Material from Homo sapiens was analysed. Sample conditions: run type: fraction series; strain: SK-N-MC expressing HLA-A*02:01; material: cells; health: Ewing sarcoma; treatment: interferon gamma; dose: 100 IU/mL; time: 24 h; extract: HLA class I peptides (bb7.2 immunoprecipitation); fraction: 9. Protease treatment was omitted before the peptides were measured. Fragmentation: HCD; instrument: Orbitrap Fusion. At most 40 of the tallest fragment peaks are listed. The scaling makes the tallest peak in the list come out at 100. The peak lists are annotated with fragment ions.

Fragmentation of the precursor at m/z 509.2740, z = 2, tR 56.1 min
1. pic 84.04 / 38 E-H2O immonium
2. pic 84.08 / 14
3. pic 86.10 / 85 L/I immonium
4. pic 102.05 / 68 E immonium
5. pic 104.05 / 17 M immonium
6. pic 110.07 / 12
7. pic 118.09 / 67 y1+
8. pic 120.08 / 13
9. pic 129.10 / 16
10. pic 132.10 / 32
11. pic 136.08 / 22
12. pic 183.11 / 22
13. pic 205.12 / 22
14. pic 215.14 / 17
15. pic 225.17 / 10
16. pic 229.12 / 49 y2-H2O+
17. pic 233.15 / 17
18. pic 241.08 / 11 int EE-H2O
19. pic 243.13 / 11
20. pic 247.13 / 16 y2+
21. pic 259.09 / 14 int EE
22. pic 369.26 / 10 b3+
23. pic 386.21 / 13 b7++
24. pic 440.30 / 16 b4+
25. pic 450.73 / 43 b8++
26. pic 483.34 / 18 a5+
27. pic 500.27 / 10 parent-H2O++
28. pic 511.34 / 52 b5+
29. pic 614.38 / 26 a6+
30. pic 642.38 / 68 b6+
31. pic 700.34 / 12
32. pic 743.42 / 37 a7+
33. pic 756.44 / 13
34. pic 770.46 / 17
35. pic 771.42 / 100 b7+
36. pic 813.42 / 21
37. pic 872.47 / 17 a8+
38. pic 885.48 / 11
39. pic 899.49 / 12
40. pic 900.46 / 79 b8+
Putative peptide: RLVAAMEEV
Assignment confidence: secure
Elemental formula: C43H76N12O14S
Calculated mass: 1016.5325 Da
Backbone bonds with an ion: 6 of 8
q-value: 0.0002
Source protein: Deubiquitinating protein VCPIP1 (VCPIP1, Q96JH7)
Position in protein: 412-420
Taxon: Homo sapiens
Measured neutral mass: 1016.533 Da
Order not shown by the fragments: R1-V3